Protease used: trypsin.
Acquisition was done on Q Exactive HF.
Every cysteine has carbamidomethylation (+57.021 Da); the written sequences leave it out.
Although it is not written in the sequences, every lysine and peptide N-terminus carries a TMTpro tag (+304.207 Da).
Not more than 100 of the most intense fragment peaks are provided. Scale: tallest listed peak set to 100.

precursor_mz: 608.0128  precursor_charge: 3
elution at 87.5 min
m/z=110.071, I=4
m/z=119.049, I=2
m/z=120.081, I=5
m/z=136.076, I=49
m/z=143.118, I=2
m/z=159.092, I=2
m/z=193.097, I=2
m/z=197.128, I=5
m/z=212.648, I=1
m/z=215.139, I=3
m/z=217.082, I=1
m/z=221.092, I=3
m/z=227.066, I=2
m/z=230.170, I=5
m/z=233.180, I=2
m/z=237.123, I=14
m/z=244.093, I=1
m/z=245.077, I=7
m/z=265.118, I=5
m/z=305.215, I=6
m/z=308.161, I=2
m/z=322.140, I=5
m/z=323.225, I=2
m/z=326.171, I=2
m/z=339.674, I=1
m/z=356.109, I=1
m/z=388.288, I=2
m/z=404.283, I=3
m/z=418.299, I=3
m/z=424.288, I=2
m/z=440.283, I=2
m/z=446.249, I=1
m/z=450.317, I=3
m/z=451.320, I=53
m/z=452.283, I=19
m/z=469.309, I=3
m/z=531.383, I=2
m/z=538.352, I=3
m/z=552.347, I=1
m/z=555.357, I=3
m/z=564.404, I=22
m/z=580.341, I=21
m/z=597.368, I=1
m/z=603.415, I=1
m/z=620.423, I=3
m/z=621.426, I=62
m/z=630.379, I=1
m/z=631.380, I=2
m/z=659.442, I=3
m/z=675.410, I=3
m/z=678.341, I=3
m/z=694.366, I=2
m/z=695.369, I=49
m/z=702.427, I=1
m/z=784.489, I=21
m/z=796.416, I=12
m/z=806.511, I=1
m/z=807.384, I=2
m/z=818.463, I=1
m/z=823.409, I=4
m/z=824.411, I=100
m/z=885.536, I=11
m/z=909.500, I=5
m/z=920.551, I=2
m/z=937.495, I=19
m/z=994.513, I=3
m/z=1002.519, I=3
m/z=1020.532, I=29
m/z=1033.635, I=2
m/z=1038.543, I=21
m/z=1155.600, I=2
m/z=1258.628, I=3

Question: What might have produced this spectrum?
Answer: FQDEITYGLK - firm, 99%

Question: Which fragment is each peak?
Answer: 120.08 immonium F | 136.08 immonium Y | 193.10 internal YG-CO | 197.13 internal IT-H2O | 215.14 internal IT | 217.08 internal DE-CO | 221.09 internal YG | 227.07 internal DE-H2O | 237.12 internal TY-CO | 244.09 internal QD | 245.08 internal DE | 265.12 internal TY | 305.22 whole tag | 322.14 internal TYG | 424.29 a1 | 451.32 y1 | 452.28 b1 | 552.35 a2 | 564.40 y2 | 580.34 b2 | 603.42 y3-H2O | 621.43 y3 | 678.34 b3-NH3 | 695.37 b3 | 784.49 y4 | 796.42 a4 | 807.38 b4-NH3 | 824.41 b4 | 885.54 y5 | 909.50 a5 | 937.50 b5 | 1020.53 b6-H2O | 1038.54 b6 | 1258.63 b8

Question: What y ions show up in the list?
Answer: y1, y2, y3, y4 and y5.

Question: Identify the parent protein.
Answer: Protein bassoon (Bsn, O88778), residues 3399 to 3408.

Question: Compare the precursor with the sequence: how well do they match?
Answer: The deviation from the calculated m/z of 608.0129 is -0.2 ppm.